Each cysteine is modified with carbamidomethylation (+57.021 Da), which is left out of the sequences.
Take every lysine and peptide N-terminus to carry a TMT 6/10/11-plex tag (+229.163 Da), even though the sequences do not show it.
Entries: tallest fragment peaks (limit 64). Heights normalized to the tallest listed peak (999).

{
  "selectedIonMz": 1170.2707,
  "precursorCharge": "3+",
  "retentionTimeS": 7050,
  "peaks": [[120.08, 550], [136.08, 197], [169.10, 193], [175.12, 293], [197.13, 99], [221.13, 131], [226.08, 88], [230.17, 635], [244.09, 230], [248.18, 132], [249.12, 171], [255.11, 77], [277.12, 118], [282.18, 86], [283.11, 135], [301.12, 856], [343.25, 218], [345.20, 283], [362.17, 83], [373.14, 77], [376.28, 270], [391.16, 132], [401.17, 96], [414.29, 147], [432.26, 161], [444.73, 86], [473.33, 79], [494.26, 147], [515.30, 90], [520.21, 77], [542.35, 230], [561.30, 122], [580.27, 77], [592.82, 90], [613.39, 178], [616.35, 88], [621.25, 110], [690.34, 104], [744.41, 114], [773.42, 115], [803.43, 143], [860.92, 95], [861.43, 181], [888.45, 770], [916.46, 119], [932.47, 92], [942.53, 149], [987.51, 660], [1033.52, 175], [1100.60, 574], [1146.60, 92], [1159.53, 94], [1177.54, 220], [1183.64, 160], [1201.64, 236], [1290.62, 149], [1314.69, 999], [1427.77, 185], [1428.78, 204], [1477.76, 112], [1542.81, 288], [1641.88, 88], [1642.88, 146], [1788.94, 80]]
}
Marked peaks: 175.12 (y1 +R); 432.26 (y4 +TGV); 561.30 (y5 +E); 690.34 (y6 +E); 803.43 (y7 +L); 932.47 (y8 +E); 1033.52 (y9 +T); 1146.60 (y10 +L); 1314.69 (y12 +PA); 1427.77 (y13 +L); 1542.81 (y14 +D); 1641.88 (y15 +V); 1788.94 (y16 +F); 343.25 (b1 +L); 414.29 (b2 +A); 542.35 (b3 +Q); 613.39 (b4 +A); 773.42 (b5 +C); 888.45 (b6 +D); 987.51 (b7 +V); 1100.60 (b8 +I); 1201.64 (b9 +T); 1477.76 (b11 +FE); 1183.64 (b9-H2O); 169.10 (internal PA); 221.13 (internal TF-CO); 226.08 (internal EN-H2O); 244.09 (internal EN); 249.12 (internal TF); 277.12 (internal FE); 282.18 (internal LPA); 362.17 (internal FVD); 373.14 (internal ENE); 391.16 (internal FEN); 520.21 (internal FENE); 120.08 (F immonium); 230.17 (cleaved tag); 1428.78 (y13 isotope); 1642.88 (y15 isotope)
Candidate: LAQACDVITFENEFVDLPALTELEETGVR
Confidence in the match: 99%
PTMs: only the fixed ones | Theoretical neutral mass: 3507.7646 Da | Mass error: +7.3 ppm | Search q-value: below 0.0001 | Source protein: N5-carboxyaminoimidazole ribonucleotide synthase (purK, Q54975) | Observed mass: 3507.790 Da | Residues the ladder does not order: F10-E11, N12-E13, P18-A19, T26-V28

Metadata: The analysed material came from Synechococcus elongatus PCC 7942 = FACHB-805. Recorded for this sample: strain: PCC 7942; method: TMT labelling, nanoLC-MS/MS Q Exactive HF-X, HCD DDA; mixed conditions: uninduced, 2 h induced, 4 h induced degron system (3 replicates each). Digestion: trypsin.